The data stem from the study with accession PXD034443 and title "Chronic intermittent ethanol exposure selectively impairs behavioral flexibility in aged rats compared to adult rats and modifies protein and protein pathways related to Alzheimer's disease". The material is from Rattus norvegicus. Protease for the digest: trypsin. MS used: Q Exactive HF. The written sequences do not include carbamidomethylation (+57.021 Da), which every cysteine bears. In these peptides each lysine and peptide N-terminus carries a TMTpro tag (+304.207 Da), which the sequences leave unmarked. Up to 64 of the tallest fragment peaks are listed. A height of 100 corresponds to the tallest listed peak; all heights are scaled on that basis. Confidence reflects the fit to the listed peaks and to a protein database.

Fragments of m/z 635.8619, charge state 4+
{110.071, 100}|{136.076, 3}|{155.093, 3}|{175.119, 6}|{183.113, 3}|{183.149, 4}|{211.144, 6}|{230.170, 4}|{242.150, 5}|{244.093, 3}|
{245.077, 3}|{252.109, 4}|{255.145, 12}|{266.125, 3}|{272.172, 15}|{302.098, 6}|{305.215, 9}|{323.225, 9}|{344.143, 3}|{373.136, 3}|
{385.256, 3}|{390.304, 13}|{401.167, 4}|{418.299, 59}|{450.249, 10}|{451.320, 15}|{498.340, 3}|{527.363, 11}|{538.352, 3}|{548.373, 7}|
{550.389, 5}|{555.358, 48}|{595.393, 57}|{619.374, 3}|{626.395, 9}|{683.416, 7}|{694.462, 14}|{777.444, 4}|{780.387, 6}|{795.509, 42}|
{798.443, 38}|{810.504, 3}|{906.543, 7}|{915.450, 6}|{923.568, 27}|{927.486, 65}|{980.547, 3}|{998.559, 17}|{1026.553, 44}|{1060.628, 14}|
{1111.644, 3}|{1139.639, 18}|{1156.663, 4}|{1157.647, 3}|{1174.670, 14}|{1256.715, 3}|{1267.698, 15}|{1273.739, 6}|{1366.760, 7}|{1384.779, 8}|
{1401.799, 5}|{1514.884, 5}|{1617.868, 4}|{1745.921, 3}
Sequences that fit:
#1 IHAGDEVIQVNHQTVPLIPR	99%
Formula: C107[13C]7H187N31[15N]2O32
Theoretical neutral mass: 2539.4195 Da
Bond coverage: 19 of 19
From protein: Connector enhancer of kinase suppressor of ras 2 (Cnksr2, A0A8I6A0Z8)
Position in protein: 256-275
Protein's organism: Rattus norvegicus
Order not fixed by the main ion series: none
Annotation: 110.071 [immonium H] | 175.119 [y1+] | 183.149 [int(PL-CO)] | 211.144 [int(PL)] | 242.150 [int(IQ)] | 244.093 [int(AGD)] | 245.077 [int(DE)] | 252.109 [int(NH)] | 255.145 [y2-NH3+] | 266.125 [int(HQ)] | 272.172 [y2+] | 302.098 [int(GDE)] | 305.215 [tag ion] | 344.143 [int(DEV)] | 373.136 [int(AGDE)] | 385.256 [y3+] | 390.304 [a1+] | 401.167 [int(GDEV)] | 418.299 [b1+] | 498.340 [y4+] | 527.363 [a2+] | 555.358 [b2+] | 595.393 [y5+] | 626.395 [b3+] | 683.416 [b4+] | 694.462 [y6+] | 795.509 [y7+] | 798.443 [b5+] | 906.543 [y8-NH3+] | 923.568 [y8+] | 927.486 [b6+] | 998.559 [a7+] | 1026.553 [b7+] | 1060.628 [y9+] | 1111.644 [a8+] | 1139.639 [b8+] | 1156.663 [y10-H2O+] | 1157.647 [y10-NH3+] | 1174.670 [y10+] | 1256.715 [y11-NH3+] | 1267.698 [b9+] | 1273.739 [y11+] | 1366.760 [b10+] | 1384.779 [y12-NH3+] | 1401.799 [y12+] | 1514.884 [y13+] | 1617.868 [b12+] | 1745.921 [b13+]